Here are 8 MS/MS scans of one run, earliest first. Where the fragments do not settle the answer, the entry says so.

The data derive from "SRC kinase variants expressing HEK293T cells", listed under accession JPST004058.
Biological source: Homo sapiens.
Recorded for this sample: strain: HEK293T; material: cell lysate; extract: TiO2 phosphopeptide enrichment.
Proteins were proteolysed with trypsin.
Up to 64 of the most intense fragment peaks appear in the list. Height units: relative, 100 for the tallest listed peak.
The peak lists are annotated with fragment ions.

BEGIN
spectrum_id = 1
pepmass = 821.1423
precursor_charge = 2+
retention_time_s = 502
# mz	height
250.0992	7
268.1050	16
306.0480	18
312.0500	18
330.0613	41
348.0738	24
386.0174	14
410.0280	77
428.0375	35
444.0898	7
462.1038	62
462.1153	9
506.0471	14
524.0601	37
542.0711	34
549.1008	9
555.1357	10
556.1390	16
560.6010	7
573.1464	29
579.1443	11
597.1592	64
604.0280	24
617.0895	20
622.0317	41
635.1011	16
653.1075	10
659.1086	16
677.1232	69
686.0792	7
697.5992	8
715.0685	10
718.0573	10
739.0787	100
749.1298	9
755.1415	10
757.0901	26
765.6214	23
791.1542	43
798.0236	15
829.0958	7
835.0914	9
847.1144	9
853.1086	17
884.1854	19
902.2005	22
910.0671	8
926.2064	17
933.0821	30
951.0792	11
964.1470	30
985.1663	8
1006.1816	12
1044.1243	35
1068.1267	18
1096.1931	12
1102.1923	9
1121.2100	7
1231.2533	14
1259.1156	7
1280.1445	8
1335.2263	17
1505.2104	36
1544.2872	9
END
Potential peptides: no confident match

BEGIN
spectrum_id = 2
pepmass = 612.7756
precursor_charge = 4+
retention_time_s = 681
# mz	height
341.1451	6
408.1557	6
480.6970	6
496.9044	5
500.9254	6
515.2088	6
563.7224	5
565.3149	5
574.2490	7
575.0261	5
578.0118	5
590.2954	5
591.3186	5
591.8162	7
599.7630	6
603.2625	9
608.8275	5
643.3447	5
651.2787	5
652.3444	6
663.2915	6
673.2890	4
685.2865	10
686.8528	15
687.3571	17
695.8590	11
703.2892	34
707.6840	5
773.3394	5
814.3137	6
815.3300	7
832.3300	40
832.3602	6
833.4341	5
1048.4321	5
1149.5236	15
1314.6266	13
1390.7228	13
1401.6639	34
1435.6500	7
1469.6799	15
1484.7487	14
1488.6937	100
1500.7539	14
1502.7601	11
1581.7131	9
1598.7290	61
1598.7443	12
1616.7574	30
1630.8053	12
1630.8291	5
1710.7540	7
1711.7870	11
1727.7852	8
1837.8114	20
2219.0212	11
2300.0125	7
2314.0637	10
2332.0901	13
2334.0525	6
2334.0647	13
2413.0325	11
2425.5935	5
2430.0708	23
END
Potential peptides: no reliable match

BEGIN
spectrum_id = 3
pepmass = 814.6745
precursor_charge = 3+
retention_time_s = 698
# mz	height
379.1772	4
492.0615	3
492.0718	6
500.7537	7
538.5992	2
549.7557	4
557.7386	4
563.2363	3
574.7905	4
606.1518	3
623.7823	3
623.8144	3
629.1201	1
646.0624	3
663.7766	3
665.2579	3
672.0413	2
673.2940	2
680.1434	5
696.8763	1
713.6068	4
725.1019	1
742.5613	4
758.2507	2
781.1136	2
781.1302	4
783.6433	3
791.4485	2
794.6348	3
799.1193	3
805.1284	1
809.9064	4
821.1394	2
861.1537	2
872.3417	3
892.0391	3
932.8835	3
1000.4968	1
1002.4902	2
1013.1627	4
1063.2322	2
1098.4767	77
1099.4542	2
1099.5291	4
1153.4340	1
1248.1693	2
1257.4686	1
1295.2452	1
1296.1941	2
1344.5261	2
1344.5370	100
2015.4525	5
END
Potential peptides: unidentified

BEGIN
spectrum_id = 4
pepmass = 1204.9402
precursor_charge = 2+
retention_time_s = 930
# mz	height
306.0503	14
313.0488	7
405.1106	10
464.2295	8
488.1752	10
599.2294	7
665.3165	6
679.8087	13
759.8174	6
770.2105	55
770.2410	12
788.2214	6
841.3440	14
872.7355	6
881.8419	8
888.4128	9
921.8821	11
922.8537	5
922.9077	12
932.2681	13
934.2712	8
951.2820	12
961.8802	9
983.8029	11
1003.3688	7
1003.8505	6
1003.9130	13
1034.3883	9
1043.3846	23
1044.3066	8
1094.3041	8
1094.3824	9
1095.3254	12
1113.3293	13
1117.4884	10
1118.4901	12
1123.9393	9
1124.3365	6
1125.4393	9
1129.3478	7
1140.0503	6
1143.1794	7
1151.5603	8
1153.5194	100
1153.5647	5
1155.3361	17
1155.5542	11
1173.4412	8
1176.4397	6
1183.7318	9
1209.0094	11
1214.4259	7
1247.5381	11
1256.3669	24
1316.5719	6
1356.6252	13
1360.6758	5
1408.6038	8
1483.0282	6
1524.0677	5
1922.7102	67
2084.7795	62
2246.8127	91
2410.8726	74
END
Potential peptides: unidentified

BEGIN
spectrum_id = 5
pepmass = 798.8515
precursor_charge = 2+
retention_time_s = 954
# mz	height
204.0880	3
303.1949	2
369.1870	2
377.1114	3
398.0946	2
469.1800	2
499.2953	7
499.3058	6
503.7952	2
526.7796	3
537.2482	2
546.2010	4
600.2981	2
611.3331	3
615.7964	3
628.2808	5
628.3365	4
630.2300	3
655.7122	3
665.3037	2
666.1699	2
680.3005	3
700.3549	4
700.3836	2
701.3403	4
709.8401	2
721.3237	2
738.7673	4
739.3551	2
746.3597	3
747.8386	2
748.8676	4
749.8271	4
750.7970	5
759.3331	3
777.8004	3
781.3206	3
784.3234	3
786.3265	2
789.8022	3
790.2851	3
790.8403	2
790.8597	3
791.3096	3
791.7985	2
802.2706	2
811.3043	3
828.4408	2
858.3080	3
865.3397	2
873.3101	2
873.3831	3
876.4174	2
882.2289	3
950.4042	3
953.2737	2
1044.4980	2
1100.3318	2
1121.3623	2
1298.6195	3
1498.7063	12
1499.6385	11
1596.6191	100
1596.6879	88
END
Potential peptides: no reliable match

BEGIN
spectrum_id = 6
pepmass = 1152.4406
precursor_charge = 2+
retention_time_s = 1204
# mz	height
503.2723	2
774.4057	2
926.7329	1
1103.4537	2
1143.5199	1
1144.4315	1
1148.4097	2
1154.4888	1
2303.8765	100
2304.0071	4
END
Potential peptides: not identified

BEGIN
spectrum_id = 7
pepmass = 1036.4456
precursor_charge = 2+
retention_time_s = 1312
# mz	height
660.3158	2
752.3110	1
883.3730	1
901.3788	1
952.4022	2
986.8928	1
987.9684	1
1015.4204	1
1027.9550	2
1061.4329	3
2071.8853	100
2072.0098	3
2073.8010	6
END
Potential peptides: no peptide assigned

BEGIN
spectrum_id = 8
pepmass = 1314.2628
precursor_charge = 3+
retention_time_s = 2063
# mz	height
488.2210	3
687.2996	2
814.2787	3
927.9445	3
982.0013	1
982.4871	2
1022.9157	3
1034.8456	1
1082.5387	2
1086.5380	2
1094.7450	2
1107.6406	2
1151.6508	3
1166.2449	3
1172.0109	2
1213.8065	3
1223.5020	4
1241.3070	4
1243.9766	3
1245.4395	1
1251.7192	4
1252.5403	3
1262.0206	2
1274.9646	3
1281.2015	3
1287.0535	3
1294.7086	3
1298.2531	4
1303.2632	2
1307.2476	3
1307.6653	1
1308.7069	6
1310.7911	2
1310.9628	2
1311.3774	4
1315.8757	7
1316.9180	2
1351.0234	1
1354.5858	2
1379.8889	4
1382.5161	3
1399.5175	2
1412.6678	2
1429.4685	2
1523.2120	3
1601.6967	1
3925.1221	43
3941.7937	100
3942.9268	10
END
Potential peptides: not identified